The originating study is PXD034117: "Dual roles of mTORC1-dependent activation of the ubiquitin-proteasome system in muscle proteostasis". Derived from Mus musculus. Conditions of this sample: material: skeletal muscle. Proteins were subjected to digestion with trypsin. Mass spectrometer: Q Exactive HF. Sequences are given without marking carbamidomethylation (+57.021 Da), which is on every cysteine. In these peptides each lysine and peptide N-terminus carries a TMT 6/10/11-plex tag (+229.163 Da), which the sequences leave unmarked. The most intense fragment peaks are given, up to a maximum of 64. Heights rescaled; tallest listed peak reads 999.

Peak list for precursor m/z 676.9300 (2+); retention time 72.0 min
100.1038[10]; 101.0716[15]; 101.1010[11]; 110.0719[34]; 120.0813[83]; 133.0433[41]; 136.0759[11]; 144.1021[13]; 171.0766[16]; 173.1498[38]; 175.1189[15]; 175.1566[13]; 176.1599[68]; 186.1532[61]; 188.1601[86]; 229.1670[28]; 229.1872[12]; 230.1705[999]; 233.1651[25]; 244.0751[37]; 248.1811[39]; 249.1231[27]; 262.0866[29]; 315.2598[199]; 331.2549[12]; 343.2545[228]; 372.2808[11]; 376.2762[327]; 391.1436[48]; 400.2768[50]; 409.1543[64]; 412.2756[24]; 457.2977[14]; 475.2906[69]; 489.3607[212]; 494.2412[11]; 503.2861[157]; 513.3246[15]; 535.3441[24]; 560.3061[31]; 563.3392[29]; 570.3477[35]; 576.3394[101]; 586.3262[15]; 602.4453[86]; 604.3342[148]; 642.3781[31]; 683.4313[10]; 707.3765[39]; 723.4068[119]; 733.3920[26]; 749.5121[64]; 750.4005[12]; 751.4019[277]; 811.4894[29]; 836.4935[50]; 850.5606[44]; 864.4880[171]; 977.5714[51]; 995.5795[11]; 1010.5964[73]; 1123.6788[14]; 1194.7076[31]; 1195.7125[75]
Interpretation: LCTFILK
Assignment confidence: 0.90
Chemical formula: C58[13C]8H111N11[15N]2O14S
Theoretical neutral mass: 1351.8303 Da
Intensity explained: 79%
Protein's organism: Mus musculus
Annotated peaks:
376.2762 → y1
489.3607 → y2
602.4453 → y3
749.5121 → y4
850.5606 → y5
1010.5964 → y6
343.2545 → b1
503.2861 → b2
604.3342 → b3
751.4019 → b4
864.4880 → b5
977.5714 → b6
586.3262 → b3-18
733.3920 → b4-18
315.2598 → a1
475.2906 → a2
576.3394 → a3
723.4068 → a4
836.4935 → a5
244.0751 → internal CT-18
249.1231 → internal TF
262.0866 → internal CT
391.1436 → internal CTF-18
409.1543 → internal CTF
120.0813 → imm. F
133.0433 → imm. C(cam)
230.1705 → tag ion